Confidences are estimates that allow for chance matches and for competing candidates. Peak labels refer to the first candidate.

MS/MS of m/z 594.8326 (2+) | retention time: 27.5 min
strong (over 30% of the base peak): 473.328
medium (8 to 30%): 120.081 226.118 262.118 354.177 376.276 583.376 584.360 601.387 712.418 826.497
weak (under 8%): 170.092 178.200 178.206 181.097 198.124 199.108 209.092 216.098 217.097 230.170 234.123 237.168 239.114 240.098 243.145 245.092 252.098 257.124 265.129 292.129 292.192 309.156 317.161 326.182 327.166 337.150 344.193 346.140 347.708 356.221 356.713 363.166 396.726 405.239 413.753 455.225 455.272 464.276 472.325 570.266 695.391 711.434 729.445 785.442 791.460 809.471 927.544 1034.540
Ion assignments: 376.276 = y1 +K(tmt), 473.328 = y2 +P, 601.387 = y3 +Q, 729.445 = y4 +Q, 826.497 = y5 +P, 413.753 = y5²⁺, 927.544 = y6 +T, 464.276 = y6²⁺, 262.118 = b2 +FN, 363.166 = b3 +T, 583.376 = y3-H2O, 584.360 = y3-NH3, 711.434 = y4-H2O, 712.418 = y4-NH3, 356.713 = y4-NH3²⁺, 809.471 = y5-NH3, 405.239 = y5-NH3²⁺, 455.272 = y6-H2O²⁺, 245.092 = b2-NH3, 346.140 = b3-NH3, 570.266 = b5-H2O, 234.123 = a2, 181.097 = internal-TP-H2O, 198.124 = internal-PQ-CO, 199.108 = internal-TP, 216.098 = internal-NT, 226.118 = internal-PQ, 257.124 = internal-QQ, 309.156 = internal-TPQ-H2O, 327.166 = internal-TPQ, 354.177 = internal-PQQ, 455.225 = internal-TPQQ, 120.081 = immonium F, 230.170 = tag ion
ID: FNTPQQPK(tmt), almost certain, 99%
Monoisotopic mass: 1187.6502 Da; Matched intensity: 87%; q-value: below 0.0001; From protein: Obg-like ATPase 1 (Ola1, Q9CZ30); Location: 387-394; Order not fixed by the main ion series: F1-N2

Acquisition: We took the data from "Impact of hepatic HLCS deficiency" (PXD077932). The sample analysed here came from Mus musculus. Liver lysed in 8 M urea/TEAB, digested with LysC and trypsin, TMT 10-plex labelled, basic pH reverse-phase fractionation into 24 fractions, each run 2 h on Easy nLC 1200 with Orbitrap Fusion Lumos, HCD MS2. The sample: run type: fraction series; material: liver; genotype: Hlcs floxed; time: 24 h fasted; tmt mix: eGFP-injected control and iCre-injected Hlcs liver knockout; fraction: 22. Digestion: trypsin. How were the spectra acquired? On Orbitrap Fusion Lumos, using HCD.